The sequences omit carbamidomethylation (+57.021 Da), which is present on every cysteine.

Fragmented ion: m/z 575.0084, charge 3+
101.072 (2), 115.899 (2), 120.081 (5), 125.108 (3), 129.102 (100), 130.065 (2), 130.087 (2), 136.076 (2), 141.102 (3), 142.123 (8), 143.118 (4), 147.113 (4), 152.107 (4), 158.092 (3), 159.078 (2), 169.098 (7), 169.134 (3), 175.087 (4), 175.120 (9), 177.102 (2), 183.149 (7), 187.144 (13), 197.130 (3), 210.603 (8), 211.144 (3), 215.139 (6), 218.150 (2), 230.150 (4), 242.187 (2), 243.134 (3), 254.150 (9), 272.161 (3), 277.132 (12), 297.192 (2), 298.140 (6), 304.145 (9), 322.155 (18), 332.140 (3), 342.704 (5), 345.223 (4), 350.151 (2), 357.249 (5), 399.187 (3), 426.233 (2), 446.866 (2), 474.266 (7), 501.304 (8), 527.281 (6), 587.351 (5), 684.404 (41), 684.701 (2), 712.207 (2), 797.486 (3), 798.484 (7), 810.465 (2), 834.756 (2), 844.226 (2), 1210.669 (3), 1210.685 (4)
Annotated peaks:
  158.092 y1-NH3
  175.120 y1
  187.144 a2
  197.130 b2-H2O
  215.139 b2
  254.150 b3-H2O
  272.161 b3
  297.192 b6-NH3^2
  298.140 int(PAE)
  342.704 y6^2
  345.223 y3
  399.187 int(PAET)
  426.233 int(KPAE)
  474.266 y4
  527.281 int(PAETK)
  587.351 y5
  684.404 y6
  810.465 b8
  1210.685 y11
Candidate: LTGIKPAETKPLEAVR (prob. 0.99)
Modifications: none | Calculated monoisotopic mass: 1722.0040 Da | Precursor mass error: -0.3 ppm | Matched intensity: 33% | Bonds covered: 9 of 15 | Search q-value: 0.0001 | Neutral mass: 1722.003 Da

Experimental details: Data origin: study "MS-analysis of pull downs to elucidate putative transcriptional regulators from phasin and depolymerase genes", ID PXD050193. Species sampled: Cupriavidus necator H16. Sample details: strain: Re2058/pCB113 (derived from H16); material: promoter pull-down eluate from crude protein extract; medium: mineral salts medium with canola oil and urea; treatment: promoter DNA pull-down. The digest was prepared with trypsin. Measurements were performed with Q Exactive HF as the instrument. Fragments with a clear isotope pattern were recalculated as singly charged ions.